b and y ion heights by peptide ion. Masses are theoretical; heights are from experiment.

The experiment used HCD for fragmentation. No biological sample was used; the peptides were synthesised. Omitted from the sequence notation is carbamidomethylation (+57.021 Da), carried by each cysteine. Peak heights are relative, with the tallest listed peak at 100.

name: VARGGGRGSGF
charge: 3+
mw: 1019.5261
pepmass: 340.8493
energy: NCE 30
mass: [166.086, 171.113, 223.108, 327.214, 327.693, 356.204, 399.720, 425.718, 428.231, 461.236, 694.327]
intensity: [17, 1, 4, 1, 4, 3, 9, 5, 36, 100, 10]
annotation: ["y1", "b2", "y2", "b3", "b7 2+", "b8 2+", "b9 2+", "y9 2+", "b10 2+", "y10 2+", "y8"]

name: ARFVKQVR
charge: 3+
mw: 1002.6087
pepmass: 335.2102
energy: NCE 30
mass: [175.119, 228.146, 274.187, 365.722, 375.214, 402.246, 474.282, 530.341, 602.377]
intensity: [36, 44, 44, 5, 49, 100, 42, 29, 17]
annotation: ["y1", "b2", "y2", "b6 2+", "b3", "y3", "b4", "y4", "b5"]

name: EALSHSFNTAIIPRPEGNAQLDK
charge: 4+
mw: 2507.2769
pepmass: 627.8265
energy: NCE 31
mass: [147.113, 201.087, 262.140, 375.224, 408.883, 443.706, 494.230, 503.282, 564.294, 574.320, 612.820, 625.294, 669.362, 703.368, 725.904, 732.378, 745.384, 761.423, 770.073, 772.362, 793.752, 811.947, 868.968, 886.405, 942.502, 971.479, 986.018, 987.453, 1058.490, 1171.574, 1224.633]
intensity: [10, 5, 12, 6, 2, 1, 3, 1, 2, 2, 100, 2, 50, 3, 85, 2, 2, 26, 4, 1, 1, 8, 3, 4, 2, 4, 2, 2, 4, 2, 5]
annotation: ["y1", "b2", "y2", "y3", "y11 3+", "b8 2+", "b9 2+", "y4", "y10 2+", "y5", "y11 2+", "b6", "y12 2+", "y19 3+", "y13 2+", "y20 3+", "y7", "y14 2+", "y21 3+", "b7", "y22 3+", "y15 2+", "y16 2+", "b8", "y17 2+", "y9", "y18 2+", "b9", "b10", "b11", "y11"]

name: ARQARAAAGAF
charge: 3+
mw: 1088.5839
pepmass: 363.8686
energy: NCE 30
mass: [166.086, 228.146, 237.123, 292.175, 327.693, 363.212, 367.701, 398.730, 427.241, 462.760, 853.475]
intensity: [76, 3, 3, 8, 3, 5, 1, 10, 100, 31, 7]
annotation: ["y1", "b2", "y2", "b5 2+", "b6 2+", "b7 2+", "y8 2+", "b8 2+", "b4", "b10 2+", "b9"]

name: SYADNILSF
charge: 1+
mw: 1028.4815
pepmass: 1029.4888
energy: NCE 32
mass: [166.086, 251.103, 253.118, 322.140, 366.202, 437.167, 551.210, 664.294, 777.378, 864.410]
intensity: [6, 76, 18, 42, 4, 47, 73, 100, 8, 2]
annotation: ["y1", "b2", "y2", "b3", "y3", "b4", "b5", "b6", "b7", "b8"]

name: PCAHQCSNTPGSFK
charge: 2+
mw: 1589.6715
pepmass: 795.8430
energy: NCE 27
mass: [147.113, 258.091, 294.181, 329.128, 381.213, 466.187, 535.287, 594.245, 631.783, 636.335, 667.301, 722.790, 747.317, 754.276, 837.410, 955.351, 997.441, 1056.399, 1125.499, 1262.558, 1297.505, 1333.595]
intensity: [7, 19, 24, 23, 6, 37, 100, 31, 20, 9, 27, 8, 57, 19, 23, 17, 42, 65, 31, 18, 7, 8]
annotation: ["y1", "b2", "y2", "b3", "y3", "b4", "y5", "b5", "y11 2+", "y6", "y12 2+", "b13 2+", "y13 2+", "b6", "y8", "b8", "y9", "b9", "y10", "y11", "b12", "y12"]

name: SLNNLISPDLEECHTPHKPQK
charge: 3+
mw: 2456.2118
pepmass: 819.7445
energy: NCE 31
mass: [147.113, 201.123, 315.166, 372.224, 429.209, 500.319, 542.293, 637.378, 734.431, 752.372, 809.886, 835.478, 858.412, 901.928, 958.470, 972.537, 1015.012, 1072.034, 1132.568, 1261.611, 1715.817]
intensity: [8, 23, 10, 100, 15, 16, 28, 7, 44, 22, 8, 10, 55, 95, 68, 7, 18, 7, 9, 5, 6]
annotation: ["y1", "b2", "b3", "y3", "b4", "y4", "b5", "y5", "y6", "y12 2+", "y13 2+", "y7", "y14 2+", "y15 2+", "y16 2+", "y8", "y17 2+", "y18 2+", "y9", "y10", "y14"]

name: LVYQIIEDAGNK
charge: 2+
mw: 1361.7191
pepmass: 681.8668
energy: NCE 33
mass: [147.113, 213.160, 261.156, 318.177, 373.688, 376.223, 389.214, 494.259, 504.241, 575.791, 617.366, 633.284, 746.368, 859.452, 987.511, 1150.574, 1249.642]
intensity: [9, 71, 10, 18, 2, 10, 39, 2, 25, 4, 9, 44, 100, 99, 28, 61, 6]
annotation: ["y1", "b2", "y2", "y3", "y7 2+", "b3", "y4", "y9 2+", "y5", "y10 2+", "b5", "y6", "y7", "y8", "y9", "y10", "y11"]